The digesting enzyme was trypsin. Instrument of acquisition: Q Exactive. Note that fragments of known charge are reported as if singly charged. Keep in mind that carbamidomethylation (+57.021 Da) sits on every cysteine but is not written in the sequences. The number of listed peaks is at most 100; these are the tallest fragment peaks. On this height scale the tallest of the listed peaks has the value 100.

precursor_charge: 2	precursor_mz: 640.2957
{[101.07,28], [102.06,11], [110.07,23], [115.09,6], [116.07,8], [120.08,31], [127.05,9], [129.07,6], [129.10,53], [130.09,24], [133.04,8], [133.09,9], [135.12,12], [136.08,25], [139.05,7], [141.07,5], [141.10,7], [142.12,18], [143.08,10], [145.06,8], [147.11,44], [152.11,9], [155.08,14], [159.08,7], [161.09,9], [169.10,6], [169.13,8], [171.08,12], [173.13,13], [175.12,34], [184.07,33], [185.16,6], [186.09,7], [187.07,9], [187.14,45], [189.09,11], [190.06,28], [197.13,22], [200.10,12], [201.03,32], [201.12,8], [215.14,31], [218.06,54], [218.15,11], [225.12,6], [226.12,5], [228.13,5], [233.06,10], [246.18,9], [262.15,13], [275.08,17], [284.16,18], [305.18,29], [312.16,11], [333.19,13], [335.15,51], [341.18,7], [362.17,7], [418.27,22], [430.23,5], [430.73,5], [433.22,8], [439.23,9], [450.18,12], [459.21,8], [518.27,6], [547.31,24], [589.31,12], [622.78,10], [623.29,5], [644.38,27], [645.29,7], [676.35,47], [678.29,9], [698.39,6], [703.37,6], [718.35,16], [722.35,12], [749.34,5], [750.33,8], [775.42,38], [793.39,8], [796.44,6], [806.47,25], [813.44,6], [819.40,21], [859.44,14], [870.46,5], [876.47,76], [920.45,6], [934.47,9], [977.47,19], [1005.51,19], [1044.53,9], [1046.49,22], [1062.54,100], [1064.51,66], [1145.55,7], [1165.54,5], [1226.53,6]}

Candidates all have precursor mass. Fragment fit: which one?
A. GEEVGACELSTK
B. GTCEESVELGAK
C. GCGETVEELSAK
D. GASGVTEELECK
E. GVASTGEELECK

Best fit: C
Number of matched b and y ions: 2 for A, 3 for B, 12 for C, 3 for D and 2 for E.

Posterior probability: 99%
Peak identities: 147.11 -> y1+, 218.15 -> y2+, 305.18 -> y3+, 418.27 -> y4+, 547.31 -> y5+, 676.35 -> y6+, 775.42 -> y7+, 876.47 -> y8+, 1005.51 -> y9+, 1062.54 -> y10+, 218.06 -> b2+, 275.08 -> b3+, 129.10 -> y1-H2O+, 130.09 -> y1-NH3+, 201.12 -> y2-NH3+, 859.44 -> y8-NH3+, 430.23 -> y8-NH3++, 1044.53 -> y10-H2O+, 190.06 -> a2+, 459.21 -> int(ETVE), 102.06 -> immonium E, 133.04 -> immonium C(cam), 430.73 -> y8-NH3++ M+1